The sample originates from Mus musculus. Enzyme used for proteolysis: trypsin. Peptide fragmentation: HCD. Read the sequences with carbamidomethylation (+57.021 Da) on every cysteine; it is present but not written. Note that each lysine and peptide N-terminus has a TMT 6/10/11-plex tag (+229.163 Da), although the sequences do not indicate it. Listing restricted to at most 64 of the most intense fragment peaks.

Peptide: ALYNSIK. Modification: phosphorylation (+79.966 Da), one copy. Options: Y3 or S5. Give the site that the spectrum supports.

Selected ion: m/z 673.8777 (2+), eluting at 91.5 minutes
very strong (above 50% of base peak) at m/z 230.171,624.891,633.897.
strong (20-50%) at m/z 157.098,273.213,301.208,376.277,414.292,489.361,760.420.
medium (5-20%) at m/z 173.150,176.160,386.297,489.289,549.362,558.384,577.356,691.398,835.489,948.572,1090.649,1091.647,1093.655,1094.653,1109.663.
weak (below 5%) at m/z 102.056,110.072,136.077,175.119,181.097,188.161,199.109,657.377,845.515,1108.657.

The site is S5: ALYNS[+79.9663]IK. S5, not Y3, is consistent with b3 at 577.356 and b4 at 691.398.

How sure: confident
Ions assigned:
| m/z | ion |
|---|---|
| 230.17 | tag ion |
| 624.89 | parent-H3PO4 2+ |
| 301.21 | b1 |
| 376.28 | y1 |
| 414.29 | b2 |
| 273.21 | a1 |
| 760.42 | b5-H3PO4 |
| 489.36 | y2 |
| 577.36 | b3 |
| 691.40 | b4 |
| 835.49 | y5-H3PO4 |
| 948.57 | y6-H3PO4 |
| 558.38 | y3-H3PO4 |
| 549.36 | a3 |
| 386.30 | a2 |
| 136.08 | imm. Y |